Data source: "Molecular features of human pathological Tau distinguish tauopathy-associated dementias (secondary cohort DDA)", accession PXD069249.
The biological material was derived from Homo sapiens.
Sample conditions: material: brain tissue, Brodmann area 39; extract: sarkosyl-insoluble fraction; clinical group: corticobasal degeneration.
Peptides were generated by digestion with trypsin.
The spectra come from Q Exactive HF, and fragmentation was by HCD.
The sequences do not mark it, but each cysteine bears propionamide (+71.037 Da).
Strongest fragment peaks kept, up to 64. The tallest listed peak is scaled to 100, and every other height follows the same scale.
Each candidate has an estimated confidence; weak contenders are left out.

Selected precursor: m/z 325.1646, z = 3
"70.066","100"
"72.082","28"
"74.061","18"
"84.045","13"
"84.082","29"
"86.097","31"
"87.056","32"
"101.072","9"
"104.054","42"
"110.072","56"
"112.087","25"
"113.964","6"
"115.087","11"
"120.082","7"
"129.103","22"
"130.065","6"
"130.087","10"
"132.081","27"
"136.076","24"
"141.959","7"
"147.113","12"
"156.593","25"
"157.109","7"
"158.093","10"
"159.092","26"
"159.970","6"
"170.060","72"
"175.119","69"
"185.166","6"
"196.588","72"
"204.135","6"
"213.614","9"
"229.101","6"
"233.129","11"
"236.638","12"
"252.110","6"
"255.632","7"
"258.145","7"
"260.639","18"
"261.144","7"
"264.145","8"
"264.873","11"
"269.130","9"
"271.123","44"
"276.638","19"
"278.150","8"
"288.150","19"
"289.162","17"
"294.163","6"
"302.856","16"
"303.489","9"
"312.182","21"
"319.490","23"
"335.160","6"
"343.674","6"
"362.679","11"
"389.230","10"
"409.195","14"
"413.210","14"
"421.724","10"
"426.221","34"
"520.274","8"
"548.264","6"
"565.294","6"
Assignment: MRPYNHR - 0.99
Elemental formula: C41H64N16O10S; Calculated monoisotopic mass: 972.4712 Da; Explained intensity: 49%; Cleavages seen: 5 of 6; From protein: Tenascin-R (TNR, Q92752); Residues: 1340-1346; Organism: Homo sapiens; Neutral mass: 972.472 Da; Residues the ladder does not order: P3-Y4
Peak identities: 70.066 -> imm P, 175.119 -> y_1, 110.072 -> imm H, 271.123 -> b_2-17, 104.054 -> imm M, 426.221 -> y_3, 87.056 -> imm N, 112.087 -> imm R-17, 156.593 -> y_2(2+), 136.076 -> imm Y, 319.490 -> parent-17(3+), 312.182 -> y_2, 288.150 -> b_2, 413.210 -> y_6-17(2+), 409.195 -> y_3-17, 421.724 -> y_6(2+), 158.093 -> y_1-17, 213.614 -> y_3(2+), 520.274 -> a_4, 157.109 -> y_1-18, 335.160 -> y_5-17(2+), 548.264 -> b_4, 252.110 -> int. NH, 343.674 -> y_5(2+)